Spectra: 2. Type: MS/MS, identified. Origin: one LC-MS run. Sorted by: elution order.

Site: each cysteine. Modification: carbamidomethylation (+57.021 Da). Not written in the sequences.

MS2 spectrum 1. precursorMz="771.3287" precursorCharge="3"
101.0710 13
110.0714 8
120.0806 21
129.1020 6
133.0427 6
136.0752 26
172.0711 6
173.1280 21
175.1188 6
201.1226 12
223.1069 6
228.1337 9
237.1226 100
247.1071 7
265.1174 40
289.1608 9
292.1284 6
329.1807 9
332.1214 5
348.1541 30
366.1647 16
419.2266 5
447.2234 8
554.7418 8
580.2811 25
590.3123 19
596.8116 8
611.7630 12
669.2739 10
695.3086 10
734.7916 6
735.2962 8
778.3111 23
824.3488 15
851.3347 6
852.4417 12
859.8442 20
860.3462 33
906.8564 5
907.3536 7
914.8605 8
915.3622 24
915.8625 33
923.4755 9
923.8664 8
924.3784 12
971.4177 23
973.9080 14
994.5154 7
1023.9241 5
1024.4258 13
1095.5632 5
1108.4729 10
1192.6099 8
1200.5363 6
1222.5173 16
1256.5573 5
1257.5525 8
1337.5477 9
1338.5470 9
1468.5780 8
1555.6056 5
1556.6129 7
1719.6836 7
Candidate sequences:
- TYTVQYSMDGGHFEDYQGGR isolated at M+1 - 0.95
Molecular formula: C100H139N27O35S
Matched intensity: 81%
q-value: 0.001
Annotation:
| m/z | ion |
|---|---|
| 101.0710 | imm(Q) |
| 110.0714 | imm(H) |
| 120.0806 | imm(F) |
| 136.0752 | imm(Y) |
| 173.1280 | int TV-CO |
| 175.1188 | y1 |
| 201.1226 | int TV |
| 228.1337 | int VQ |
| 237.1226 | a2 |
| 247.1071 | b2-H2O |
| 265.1174 | b2 |
| 289.1608 | y3 |
| 292.1284 | int QY |
| 329.1807 | int TVQ |
| 348.1541 | y6(2+) |
| 366.1647 | b3 |
| 447.2234 | b4-H2O |
| 554.7418 | y9(2+) |
| 580.2811 | y5 |
| 611.7630 | y11(2+) |
| 669.2739 | y12(2+) |
| 695.3086 | y6 |
| 734.7916 | y13(2+) |
| 735.2962 | y13(2+) iso1 |
| 778.3111 | y14(2+) |
| 824.3488 | y7 |
| 851.3347 | y15-NH3(2+) |
| 859.8442 | y15(2+) |
| 860.3462 | y15(2+) iso1 |
| 914.8605 | y16-H2O(2+) |
| 915.3622 | y16-NH3(2+) |
| 915.8625 | y16-NH3(2+) iso1 |
| 923.8664 | y16(2+) |
| 971.4177 | y8 |
| 1023.9241 | y18(2+) |
| 1024.4258 | y18(2+) iso1 |
| 1108.4729 | y9 |
| 1222.5173 | y11 |
| 1337.5477 | y12 |
| 1338.5470 | y12 iso1 |
| 1468.5780 | y13 |
| 1555.6056 | y14 |
| 1556.6129 | y14 iso1 |

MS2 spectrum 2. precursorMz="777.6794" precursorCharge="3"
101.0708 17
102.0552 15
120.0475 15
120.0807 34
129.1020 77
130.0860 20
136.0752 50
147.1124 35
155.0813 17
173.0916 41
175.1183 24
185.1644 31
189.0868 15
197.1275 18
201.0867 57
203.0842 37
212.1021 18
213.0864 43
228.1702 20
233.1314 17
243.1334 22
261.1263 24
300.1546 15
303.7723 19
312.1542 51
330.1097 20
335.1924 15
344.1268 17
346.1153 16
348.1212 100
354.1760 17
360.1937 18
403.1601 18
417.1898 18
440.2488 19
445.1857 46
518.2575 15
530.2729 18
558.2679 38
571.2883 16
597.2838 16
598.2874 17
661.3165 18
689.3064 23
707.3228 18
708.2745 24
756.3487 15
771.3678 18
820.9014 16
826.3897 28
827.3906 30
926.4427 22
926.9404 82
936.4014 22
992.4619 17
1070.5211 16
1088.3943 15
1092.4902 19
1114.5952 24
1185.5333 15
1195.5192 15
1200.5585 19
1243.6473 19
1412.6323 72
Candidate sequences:
- AEM[+15.9949]MPDVKPDMSGVTQ[+0.9840]FDSTK - 0.95
Molecular formula: C97H155N23O37S3
Mass error: +2.0 ppm
Matched intensity: 40%
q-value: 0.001
Annotation:
| m/z | ion |
|---|---|
| 102.0552 | imm(E) |
| 120.0807 | imm(F) |
| 129.1020 | y1-H2O |
| 130.0860 | y1-NH3 |
| 147.1124 | y1 |
| 173.0916 | a2 |
| 201.0867 | b2 |
| 330.1097 | b3-H2O |
| 335.1924 | y3 |
| 344.1268 | int MPD |
| 348.1212 | b3 |
| 597.2838 | y5 |
| 707.3228 | y13(2+) |
| 756.3487 | prec-CH4SO(3+) |
| 771.3678 | y14(2+) |
| 820.9014 | y15(2+) |
| 827.3906 | y7 |
| 926.4427 | y8 |
| 926.9404 | y17(2+) |
| 992.4619 | y18(2+) |
| 1070.5211 | y10 |

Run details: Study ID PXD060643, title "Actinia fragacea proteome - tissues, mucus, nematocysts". The analysed material came from Actinia fragacea. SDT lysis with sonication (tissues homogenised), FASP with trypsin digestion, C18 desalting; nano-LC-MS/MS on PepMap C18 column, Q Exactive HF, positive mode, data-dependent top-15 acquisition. Conditions of this sample: material: nematocysts; extract: SDT buffer protein extract, trypsin digest. Proteins were proteolysed with trypsin. Measurements were performed with Q Exactive HF as the instrument.